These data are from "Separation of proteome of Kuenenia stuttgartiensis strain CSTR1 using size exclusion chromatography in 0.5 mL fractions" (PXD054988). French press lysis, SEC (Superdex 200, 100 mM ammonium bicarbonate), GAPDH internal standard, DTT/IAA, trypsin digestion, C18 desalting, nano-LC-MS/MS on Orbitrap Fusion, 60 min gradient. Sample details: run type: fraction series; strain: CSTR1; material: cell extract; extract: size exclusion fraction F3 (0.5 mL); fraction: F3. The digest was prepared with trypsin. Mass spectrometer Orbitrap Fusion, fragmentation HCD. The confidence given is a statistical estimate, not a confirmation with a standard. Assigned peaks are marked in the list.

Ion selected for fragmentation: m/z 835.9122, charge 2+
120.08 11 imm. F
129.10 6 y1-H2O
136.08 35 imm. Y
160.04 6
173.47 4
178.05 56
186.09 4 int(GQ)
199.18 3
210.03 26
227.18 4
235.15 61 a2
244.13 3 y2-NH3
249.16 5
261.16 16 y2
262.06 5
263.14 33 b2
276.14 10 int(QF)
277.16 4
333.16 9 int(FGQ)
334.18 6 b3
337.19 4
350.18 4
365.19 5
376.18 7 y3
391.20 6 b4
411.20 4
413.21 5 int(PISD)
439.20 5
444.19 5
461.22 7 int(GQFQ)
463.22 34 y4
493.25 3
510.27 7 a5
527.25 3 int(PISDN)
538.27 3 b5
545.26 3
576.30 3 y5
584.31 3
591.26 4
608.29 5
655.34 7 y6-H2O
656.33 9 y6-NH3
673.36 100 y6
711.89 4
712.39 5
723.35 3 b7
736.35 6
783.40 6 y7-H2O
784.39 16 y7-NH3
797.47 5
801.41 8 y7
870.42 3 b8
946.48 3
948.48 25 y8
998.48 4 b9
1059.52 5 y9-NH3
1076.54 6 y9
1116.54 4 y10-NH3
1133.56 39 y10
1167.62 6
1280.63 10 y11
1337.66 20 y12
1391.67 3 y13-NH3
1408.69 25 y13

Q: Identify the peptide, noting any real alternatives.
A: YVAGFGQFQPISDNK, near certain

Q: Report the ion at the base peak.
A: m/z 673.36 is identified as y6, representing the last 6 residues (PISDNK), charge 1+.